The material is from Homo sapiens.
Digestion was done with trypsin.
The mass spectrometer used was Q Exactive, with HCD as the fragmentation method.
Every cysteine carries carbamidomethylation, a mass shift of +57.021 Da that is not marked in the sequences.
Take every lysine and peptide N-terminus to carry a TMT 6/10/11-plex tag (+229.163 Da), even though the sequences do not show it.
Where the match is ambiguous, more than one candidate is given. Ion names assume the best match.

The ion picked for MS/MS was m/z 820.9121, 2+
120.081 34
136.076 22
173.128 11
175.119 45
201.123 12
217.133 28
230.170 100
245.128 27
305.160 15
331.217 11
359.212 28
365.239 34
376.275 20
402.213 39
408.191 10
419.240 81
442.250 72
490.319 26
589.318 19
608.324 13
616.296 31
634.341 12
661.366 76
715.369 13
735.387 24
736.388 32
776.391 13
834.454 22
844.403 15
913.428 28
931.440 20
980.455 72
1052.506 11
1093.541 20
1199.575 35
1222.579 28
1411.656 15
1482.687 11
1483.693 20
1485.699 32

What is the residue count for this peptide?
11 residues long.

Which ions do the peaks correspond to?
175.119 → y1 +R
419.240 → y3 +PF
661.366 → y5 +LE
776.391 → y6 +D
1052.506 → y8 +FE
1199.575 → y9 +F
442.250 → b2 +PD
589.318 → b3 +F
736.388 → b4 +F
980.455 → b6 +ED
1093.541 → b7 +L
1222.579 → b8 +E
305.160 → y2-NH3
402.213 → y3-NH3
217.133 → PF-CO internal
245.128 → PF internal
120.081 → Imm-F
230.170 → cleaved tag

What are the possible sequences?
PDFFEDLEPFR (firm, 99%)

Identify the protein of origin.
Calnexin (CANX, P27824), residues 405 to 415.

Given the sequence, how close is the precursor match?
The m/z calculates to 820.9115, so the error is +0.7 ppm.

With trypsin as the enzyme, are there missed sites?
No, none.